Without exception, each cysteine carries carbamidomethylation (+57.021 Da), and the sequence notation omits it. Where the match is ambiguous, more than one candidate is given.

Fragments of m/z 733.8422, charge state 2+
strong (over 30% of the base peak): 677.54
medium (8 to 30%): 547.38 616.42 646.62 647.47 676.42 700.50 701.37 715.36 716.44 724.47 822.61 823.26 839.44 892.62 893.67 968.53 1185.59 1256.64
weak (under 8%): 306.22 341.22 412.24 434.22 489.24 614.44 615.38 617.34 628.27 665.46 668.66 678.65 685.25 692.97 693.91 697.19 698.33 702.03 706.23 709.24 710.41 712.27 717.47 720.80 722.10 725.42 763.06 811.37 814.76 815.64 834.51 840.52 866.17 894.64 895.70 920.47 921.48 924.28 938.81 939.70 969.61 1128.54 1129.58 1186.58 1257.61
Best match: LPAGCEYELQMR (very high)
Mods: only the fixed ones; Precursor error: +0.3 ppm; Explained intensity: 41%; Bonds covered: 10 of 11; Protein match: pyruvate decarboxylase (CHLRE_03g165700v5, A0A2K3DWR0); Species: Chlamydomonas reinhardtii; Precursor neutral mass: 1465.670 Da
Labelled peaks: y2 (306.22); y3 (434.22); y4 (547.38); b6 (628.27); y5 (676.42); y11^2 (677.54); y6 (839.44); y6 isotope (840.52); b8 (920.47); y7 (968.53); y7 isotope (969.61); y8 (1128.54); y8 isotope (1129.58); y9 (1185.59); y9 isotope (1186.58); y10 (1256.64); y10 isotope (1257.61)

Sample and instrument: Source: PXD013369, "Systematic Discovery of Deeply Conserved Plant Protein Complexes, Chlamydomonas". In terms of species, the sample is from Chlamydomonas reinhardtii. Sample conditions: run type: fraction series; strain: UTEX 2337 (cell wall-less); material: whole cells; extract: nuclear extract (CelLytic PN kit); method: size exclusion fractionation (BioSep-SEC-s4000), Orbitrap Fusion; fraction: 27. Digest: trypsin. Expect fragment mass errors of up to 0.5 m/z.